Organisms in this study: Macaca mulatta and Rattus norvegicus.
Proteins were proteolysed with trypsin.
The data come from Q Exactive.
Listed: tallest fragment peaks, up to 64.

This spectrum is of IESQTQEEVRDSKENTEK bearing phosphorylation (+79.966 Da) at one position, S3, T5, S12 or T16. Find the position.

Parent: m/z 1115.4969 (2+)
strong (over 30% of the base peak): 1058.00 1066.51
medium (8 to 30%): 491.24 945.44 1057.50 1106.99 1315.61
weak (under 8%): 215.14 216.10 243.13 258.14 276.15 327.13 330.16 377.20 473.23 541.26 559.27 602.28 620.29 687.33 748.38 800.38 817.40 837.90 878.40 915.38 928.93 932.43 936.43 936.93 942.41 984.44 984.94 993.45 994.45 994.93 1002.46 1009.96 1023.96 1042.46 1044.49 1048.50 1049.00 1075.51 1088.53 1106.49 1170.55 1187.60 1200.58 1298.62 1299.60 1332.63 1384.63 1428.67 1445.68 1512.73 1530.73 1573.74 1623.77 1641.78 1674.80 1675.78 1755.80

y3 at 377.20, y4 at 491.24 and y5 at 620.29 will fit S12 but will not fit T16. Modification at S12 explains y7 at 915.38, b10 at 1200.58 and b11 at 1315.61; modification at T5 does not. Evidence: y7 at 915.38, b10 at 1200.58 and b11 at 1315.61. Fits S12. Does not fit S3. S12 bears the modification, and the peptide is IESQTQEEVRDS(+79.97)KENTEK.

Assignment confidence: near certain, 99%
Labelled peaks: 1066.51 (parent-H3PO4++), 1315.61 (b11), 945.44 (y16-H3PO4++), 491.24 (y4), 1106.99 (parent-NH3++), 817.40 (y7-H3PO4), 243.13 (b2), 1106.49 (parent-H2O++), 620.29 (y5), 377.20 (y3), 915.38 (y7), 1384.63 (b12-H3PO4), 993.45 (b17-H3PO4++), 1200.58 (b10), 748.38 (y6), 1088.53 (y9-H3PO4), 1512.73 (b13-H3PO4), 1187.60 (y10-H3PO4), 215.14 (a2), 1445.68 (y12-H3PO4), 1641.78 (b14-H3PO4), 1755.80 (b15-H3PO4), 1044.49 (b9), 216.10 (internal-SQ), 932.43 (y8-H3PO4), 1674.80 (y14-H3PO4), 602.28 (y5-H2O), 837.90 (y14-H3PO4++), 1009.96 (y17-H3PO4++), 258.14 (y2-H2O), 559.27 (b5), 276.15 (y2), 1573.74 (y13-H3PO4), 473.23 (y4-H2O), 878.40 (b15-H3PO4++), 541.26 (b5-H2O), 330.16 (b3), 687.33 (b6), 928.93 (b16-H3PO4++)